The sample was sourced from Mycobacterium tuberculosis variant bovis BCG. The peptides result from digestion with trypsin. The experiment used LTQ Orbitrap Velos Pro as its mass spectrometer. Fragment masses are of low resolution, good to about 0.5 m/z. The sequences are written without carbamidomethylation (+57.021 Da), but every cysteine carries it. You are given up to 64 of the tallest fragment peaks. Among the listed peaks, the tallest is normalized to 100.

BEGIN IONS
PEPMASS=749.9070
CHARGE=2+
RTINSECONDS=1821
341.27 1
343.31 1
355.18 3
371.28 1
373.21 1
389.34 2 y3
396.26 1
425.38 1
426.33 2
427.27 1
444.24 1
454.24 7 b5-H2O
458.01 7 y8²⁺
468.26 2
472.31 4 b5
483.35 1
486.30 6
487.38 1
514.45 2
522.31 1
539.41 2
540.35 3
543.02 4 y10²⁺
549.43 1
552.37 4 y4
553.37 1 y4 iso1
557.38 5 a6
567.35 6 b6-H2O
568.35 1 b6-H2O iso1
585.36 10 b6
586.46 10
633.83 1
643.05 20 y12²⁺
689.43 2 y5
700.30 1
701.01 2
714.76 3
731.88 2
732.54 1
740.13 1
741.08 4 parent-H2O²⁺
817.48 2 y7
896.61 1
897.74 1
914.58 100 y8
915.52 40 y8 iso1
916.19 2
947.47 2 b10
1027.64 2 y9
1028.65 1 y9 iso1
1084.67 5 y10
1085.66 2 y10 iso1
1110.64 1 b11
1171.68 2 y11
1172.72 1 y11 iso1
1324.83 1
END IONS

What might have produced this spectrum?
VDLSGLPAGHYTLR - very high, 99%

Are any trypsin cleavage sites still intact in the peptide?
No.

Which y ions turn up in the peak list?
y3, y4, y5, y7, y8, y9, y10, y11 and y12.